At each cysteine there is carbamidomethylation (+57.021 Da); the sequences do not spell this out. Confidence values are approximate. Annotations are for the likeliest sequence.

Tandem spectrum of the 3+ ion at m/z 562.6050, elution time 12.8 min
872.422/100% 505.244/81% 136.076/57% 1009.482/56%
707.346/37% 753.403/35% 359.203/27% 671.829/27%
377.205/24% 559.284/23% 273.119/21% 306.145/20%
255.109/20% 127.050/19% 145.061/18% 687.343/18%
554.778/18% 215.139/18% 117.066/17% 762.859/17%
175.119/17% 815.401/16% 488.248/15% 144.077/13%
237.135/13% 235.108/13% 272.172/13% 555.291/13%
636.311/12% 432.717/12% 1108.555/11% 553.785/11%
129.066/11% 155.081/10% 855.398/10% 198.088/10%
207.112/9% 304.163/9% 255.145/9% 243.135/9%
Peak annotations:
- 175.12: y1 +R
- 272.17: y2 +P
- 359.20: y3 +S
- 488.25: y4 +E
- 559.28: y5 +A
- 687.34: y6 +Q
- 815.40: y7 +Q
- 872.42: y8 +G
- 1009.48: y9 +H
- 505.24: y9++
- 1108.56: y10 +V
- 554.78: y10++
- 636.31: y11++ +Y
- 671.83: y12++ +A
- 707.35: y13++ +A
- 145.06: b2 +GS
- 273.12: b3 +Q
- 255.15: y2-NH3
- 855.40: y8-NH3
- 762.86: y14-NH3++
- 127.05: b2-H2O
- 255.11: b3-H2O
- 117.07: a2
- 207.11: AY-CO internal
- 235.11: AY internal
- 237.14: VH internal
- 306.15: AAY internal
- 136.08: Imm-Y
Assignment: GSQAAYVHGQQAESPR
ID confidence: 99%
PTMs: none; Elemental formula: C70H108N24O25; Monoisotopic mass: 1684.7917 Da; Matched intensity: 81%; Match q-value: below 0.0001; Protein match: histidine kinase (hsfB, Q1D1F8); Position in protein: 2-17

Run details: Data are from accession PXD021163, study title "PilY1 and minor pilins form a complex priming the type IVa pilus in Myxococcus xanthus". The biological material was derived from Myxococcus xanthus DK 1622. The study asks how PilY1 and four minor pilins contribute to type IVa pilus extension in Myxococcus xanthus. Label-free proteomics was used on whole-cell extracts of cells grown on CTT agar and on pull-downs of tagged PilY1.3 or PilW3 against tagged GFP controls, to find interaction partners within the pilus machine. Recorded for this sample: strain: DK1622 derivative. Digestion protease: trypsin. Tandem mass spectra were obtained on Q Exactive.